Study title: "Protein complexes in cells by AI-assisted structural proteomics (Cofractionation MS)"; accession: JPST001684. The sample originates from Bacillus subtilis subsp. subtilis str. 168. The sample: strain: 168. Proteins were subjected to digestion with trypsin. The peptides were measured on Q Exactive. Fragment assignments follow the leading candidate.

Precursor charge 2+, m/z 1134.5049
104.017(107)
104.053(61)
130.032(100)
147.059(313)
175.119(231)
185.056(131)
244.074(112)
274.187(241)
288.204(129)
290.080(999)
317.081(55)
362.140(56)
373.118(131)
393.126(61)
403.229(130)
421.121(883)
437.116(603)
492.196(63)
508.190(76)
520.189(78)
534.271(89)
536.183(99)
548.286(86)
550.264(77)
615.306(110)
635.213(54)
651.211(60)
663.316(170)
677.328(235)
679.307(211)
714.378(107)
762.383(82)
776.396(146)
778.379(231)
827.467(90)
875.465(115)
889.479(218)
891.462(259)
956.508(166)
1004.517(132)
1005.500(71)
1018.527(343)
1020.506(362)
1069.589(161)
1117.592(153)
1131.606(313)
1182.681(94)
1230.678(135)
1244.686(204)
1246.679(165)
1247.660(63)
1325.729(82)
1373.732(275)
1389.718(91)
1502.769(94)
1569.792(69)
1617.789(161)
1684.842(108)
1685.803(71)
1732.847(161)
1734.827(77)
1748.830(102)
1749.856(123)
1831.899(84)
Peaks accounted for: y1 +R at 175.12, y2 +V at 274.19, y3 +E at 403.23, y4 +M at 534.27, y5 +E[+14.0157] at 677.33, y6 +V at 776.40, y7 +L at 889.48, y8 +E at 1018.53, y9 +L at 1131.61, y10 +L at 1244.69, y11 +E at 1373.73, y12 +E at 1502.77, y13 +D at 1617.79, y15 +VD at 1831.90, b2 +C[+71.0371]D at 290.08, b3 +M[+15.9949] at 437.12, b4 +V at 536.18, b5 +D at 651.21, b3-64 at 373.12, a1 at 147.06, a4 at 508.19, internal DM[+15.9949]V at 362.14, Imm-M at 104.05
Candidates:
1. C[+71.0371]DM[+15.9949]VDDEELLELVE[+14.0157]MEVR (outside chance)